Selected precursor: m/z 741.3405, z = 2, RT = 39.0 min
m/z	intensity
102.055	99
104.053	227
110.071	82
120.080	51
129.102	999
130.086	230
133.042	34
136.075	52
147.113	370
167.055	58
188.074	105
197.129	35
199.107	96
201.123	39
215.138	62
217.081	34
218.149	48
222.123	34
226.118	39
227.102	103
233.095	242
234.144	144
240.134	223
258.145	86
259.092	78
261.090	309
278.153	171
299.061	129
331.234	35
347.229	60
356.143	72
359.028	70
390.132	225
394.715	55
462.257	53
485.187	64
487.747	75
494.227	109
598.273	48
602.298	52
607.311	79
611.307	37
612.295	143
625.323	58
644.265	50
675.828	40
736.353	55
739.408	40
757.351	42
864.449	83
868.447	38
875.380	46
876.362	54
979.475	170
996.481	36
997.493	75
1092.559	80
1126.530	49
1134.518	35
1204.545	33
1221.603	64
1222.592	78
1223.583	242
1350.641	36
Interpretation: MEEIDKEISEMK (probable, 90%)
PTMs: none
Chemical formula: C61H104N14O24S2
Theoretical neutral mass: 1480.6789 Da
Error: -8.4 ppm
Intensity explained: 56%
Bond coverage: 10 of 11
Species: Homo sapiens
Neutral mass: 1480.666 Da
Order not fixed by the main ion series: S9-E10
Peak assignments: 147.113: y1+, 278.153: y2+, 494.227: y4+, 607.311: y5+, 736.353: y6+, 864.449: y7+, 979.475: y8+, 1092.559: y9+, 1221.603: y10+, 611.307: y10++, 1350.641: y11+, 675.828: y11++, 261.090: b2+, 390.132: b3+, 875.380: b7+, 1204.545: b10+, 129.102: y1-H2O+, 130.086: y1-NH3+, 602.298: y10-H2O++, 233.095: a2+, 102.055: imm E, 104.053: imm M

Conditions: The sample was obtained from Homo sapiens. Conditions of this sample: clinical group: rheumatoid arthritis; material: CD4+ T cells; treatment: tocilizumab; time: 4 months; method: LC-MS/MS Q Exactive. Note that fragmentation was by HCD.